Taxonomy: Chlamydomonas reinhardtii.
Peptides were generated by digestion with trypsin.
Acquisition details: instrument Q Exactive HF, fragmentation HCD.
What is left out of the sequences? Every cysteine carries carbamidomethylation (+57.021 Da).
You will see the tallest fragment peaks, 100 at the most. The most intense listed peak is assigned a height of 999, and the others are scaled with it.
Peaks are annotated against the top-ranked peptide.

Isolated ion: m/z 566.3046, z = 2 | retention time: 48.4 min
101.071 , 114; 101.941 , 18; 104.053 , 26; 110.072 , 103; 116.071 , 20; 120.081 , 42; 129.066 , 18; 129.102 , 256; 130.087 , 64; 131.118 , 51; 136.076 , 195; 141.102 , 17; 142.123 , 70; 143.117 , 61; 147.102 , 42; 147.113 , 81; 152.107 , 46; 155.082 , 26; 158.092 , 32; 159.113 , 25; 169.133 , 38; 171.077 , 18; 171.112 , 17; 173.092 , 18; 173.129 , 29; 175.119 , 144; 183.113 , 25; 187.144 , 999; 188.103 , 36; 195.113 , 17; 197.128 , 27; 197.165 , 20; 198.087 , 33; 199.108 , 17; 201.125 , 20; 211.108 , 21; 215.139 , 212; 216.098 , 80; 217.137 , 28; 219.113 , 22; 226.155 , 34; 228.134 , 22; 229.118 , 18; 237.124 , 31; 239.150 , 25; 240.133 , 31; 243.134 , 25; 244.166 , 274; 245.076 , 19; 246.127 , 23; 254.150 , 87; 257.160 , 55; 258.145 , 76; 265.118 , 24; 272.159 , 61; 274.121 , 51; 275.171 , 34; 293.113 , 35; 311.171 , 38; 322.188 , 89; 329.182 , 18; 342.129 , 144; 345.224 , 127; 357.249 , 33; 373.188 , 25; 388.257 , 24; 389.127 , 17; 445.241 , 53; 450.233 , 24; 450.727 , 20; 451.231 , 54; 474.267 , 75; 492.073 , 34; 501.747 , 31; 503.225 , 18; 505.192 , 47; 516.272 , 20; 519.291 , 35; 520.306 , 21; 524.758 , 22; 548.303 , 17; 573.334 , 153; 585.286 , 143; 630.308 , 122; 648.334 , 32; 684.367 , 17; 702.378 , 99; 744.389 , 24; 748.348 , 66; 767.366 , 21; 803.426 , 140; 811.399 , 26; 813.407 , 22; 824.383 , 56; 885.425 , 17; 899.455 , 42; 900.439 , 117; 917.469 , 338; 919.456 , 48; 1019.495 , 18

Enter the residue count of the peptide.
10 residues in total.

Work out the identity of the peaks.
y1 (175.119), y3 (345.224), y4 (474.267), y5 (573.334), y6 (702.378), y7 (803.426), y8 (917.469), b2 (215.139), b3 (329.182), y1-NH3 (158.092), y6-H2O (684.367), y8-H2O (899.455), y8-NH3 (900.439), y8-H2O²⁺ (450.233), y8-NH3²⁺ (450.727), b2-H2O (197.128), b3-H2O (311.171), a2 (187.144), internal-GL-CO (143.117), internal-GL (171.112), internal-NT-CO (188.103), internal-NT-H2O (198.087), internal-EV-CO (201.125), internal-EV-H2O (211.108), internal-NT (216.098), internal-LN (228.134), internal-EV (229.118)

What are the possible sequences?
TLNTEVEGLR
Confidence in the match: very strong
Lower-ranked matches: none found

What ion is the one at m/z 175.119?
That peak, m/z 175.119, is y1: the last residue (R), charge 1+.

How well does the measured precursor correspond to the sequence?
Since the calculated m/z is 566.3039, the error works out to +1.3 ppm.